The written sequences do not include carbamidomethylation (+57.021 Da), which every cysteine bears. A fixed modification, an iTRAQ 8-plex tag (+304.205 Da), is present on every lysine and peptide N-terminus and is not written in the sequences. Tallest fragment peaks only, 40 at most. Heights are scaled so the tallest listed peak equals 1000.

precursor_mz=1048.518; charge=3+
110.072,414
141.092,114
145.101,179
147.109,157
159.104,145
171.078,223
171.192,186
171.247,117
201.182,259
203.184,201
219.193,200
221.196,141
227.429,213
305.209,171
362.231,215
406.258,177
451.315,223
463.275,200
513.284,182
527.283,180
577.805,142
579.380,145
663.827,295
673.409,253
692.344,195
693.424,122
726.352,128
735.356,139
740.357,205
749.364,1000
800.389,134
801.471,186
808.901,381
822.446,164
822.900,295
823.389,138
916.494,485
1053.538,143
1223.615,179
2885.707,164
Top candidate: TGPIQDHTGDGNFIYSQADENQK (confident, 99%)
Modified residues: only the fixed ones
Bonds covered: 15 of 22
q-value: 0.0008
Neutral mass: 3142.532 Da
Ions assigned: 749.364 -> b12++, 916.494 -> b6, 110.072 -> imm. H, 663.827 -> b10++, 822.900 -> b13++, 673.409 -> b4, 451.315 -> y1, 740.357 -> b12-H2O++, 463.275 -> b2, 692.344 -> b11++, 801.471 -> b5, 527.283 -> b7++, 1223.615 -> y8, 406.258 -> b1, 305.209 -> cleaved tag, 579.380 -> y2, 577.805 -> b8++, 693.424 -> y3

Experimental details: The sample is from Capra hircus. Conditions of this sample: strain: Anhui white goat; material: ovary; itraq mix: prepubertal and pubertal ovaries. Proteolytic enzyme: trypsin. Data were collected on Q Exactive HF.